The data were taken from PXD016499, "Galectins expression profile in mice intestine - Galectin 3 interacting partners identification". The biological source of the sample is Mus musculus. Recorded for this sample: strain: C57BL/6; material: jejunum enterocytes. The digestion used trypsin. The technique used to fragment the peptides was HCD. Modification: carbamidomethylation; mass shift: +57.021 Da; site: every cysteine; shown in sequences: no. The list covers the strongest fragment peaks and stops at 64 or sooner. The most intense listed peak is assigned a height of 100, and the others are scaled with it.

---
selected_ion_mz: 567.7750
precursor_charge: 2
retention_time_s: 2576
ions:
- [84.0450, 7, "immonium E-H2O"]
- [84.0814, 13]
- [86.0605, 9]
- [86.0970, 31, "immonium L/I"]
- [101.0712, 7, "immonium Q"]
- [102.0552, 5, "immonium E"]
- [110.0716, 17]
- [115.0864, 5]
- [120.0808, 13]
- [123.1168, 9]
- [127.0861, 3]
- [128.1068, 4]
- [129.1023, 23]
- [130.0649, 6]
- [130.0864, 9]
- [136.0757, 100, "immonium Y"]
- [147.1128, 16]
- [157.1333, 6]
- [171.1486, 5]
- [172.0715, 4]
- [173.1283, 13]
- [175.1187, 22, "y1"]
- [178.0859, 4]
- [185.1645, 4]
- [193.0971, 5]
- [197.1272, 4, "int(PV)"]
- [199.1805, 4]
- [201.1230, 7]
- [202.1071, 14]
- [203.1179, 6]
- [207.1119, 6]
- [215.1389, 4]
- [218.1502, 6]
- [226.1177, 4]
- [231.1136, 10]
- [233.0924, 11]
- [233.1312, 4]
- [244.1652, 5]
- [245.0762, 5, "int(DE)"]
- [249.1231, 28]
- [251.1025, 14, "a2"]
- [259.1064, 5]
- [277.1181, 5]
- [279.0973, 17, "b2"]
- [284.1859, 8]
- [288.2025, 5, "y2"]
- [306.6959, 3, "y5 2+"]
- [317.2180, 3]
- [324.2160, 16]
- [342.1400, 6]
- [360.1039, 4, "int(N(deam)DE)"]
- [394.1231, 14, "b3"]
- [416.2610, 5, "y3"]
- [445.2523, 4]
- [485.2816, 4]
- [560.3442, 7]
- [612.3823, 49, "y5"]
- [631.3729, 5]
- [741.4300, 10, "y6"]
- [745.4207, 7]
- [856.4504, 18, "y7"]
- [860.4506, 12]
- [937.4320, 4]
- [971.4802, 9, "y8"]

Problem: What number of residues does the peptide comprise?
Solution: Residues: 9.

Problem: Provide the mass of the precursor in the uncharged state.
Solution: It is 1133.535 Da, since (m/z − 1.00728) × 2 gives that value.

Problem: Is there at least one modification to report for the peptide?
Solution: Modified: yes (deamidation on N2).

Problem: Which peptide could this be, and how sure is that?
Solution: YN(deam)DEPVQIR, 99%

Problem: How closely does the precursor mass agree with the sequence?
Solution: The theoretical m/z is 567.7749, which gives an error of +0.1 ppm.